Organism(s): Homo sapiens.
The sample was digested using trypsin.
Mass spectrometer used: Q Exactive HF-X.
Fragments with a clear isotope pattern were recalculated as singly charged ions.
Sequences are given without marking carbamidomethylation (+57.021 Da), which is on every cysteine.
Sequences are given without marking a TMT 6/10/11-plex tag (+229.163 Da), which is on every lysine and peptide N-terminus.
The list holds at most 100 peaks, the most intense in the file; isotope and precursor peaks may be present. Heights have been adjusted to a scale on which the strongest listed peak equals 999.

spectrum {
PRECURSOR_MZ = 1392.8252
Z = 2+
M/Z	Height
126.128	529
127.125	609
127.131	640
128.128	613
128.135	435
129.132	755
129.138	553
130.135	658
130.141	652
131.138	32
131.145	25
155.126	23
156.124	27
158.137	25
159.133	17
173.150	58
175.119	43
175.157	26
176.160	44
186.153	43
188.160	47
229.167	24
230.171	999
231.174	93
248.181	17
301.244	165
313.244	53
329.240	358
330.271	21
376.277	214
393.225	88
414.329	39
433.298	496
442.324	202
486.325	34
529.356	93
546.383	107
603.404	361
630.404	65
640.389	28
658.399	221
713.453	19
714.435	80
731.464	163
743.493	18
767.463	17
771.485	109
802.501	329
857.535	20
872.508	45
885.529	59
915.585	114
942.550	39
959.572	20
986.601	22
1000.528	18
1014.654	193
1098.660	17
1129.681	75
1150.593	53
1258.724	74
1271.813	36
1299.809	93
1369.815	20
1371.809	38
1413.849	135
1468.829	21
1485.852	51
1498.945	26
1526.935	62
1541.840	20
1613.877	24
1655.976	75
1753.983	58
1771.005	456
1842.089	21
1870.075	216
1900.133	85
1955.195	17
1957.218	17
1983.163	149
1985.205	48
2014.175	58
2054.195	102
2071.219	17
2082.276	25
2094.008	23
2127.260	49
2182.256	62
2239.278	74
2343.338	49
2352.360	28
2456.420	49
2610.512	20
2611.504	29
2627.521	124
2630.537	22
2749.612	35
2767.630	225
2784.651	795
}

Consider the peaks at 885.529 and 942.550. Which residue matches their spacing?
Spacing 57.021 -> glycine (G), residue mass 57.021.

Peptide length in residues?
Length: 20 residues.

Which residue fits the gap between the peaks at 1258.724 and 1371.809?
A gap of 113.085 fits leucine or isoleucine (L/I), residue mass 113.084.

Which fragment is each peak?
ion	m/z
y1	376.28
y2	433.30
y3	546.38
y4	603.40
y5	731.46
y6	802.50
y7	915.59
y8	1014.65
y9	1129.68
y10	1258.72
y11	1371.81
y12	1485.85
y14	1900.13
y15	2014.18
y16	2127.26
y18	2343.34
y19	2456.42
b1	329.24
b2	442.32
b3	529.36
b4	658.40
b5	771.49
b6	885.53
b7	942.55
b8	1299.81
b9	1413.85
b10	1526.94
b11	1655.98
b12	1771.01
b13	1870.08
b14	1983.16
b15	2054.20
b16	2182.26
b17	2239.28
b18	2352.36
y5-NH3	714.44
y12-NH3	1468.83
b4-H2O	640.39
b12-NH3	1753.98
a1	301.24
a2	414.33
a4	630.40
a5	743.49
a6	857.54
a8	1271.81
a10	1498.95
a13	1842.09
p	2784.65
cleaved tag	230.17
tag reporter	126.13
tag reporter	127.13
tag reporter	127.13
tag reporter	128.13
tag reporter	128.14
tag reporter	129.13
tag reporter	129.14
tag reporter	130.14
tag reporter	130.14
tag reporter	131.14
tag reporter	131.15
cleaved tag+i	231.17

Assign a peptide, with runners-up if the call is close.
* VISELNGKNIEDVIAQGIGK: 99%

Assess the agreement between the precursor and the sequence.
With a calculated m/z of 1392.8255, the error comes to -0.2 ppm.

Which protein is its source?
Large ribosomal subunit protein P2 (RPLP2, P05387), residues 42 to 61.

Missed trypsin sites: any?
Cleavage did not occur after K8; the total is 1.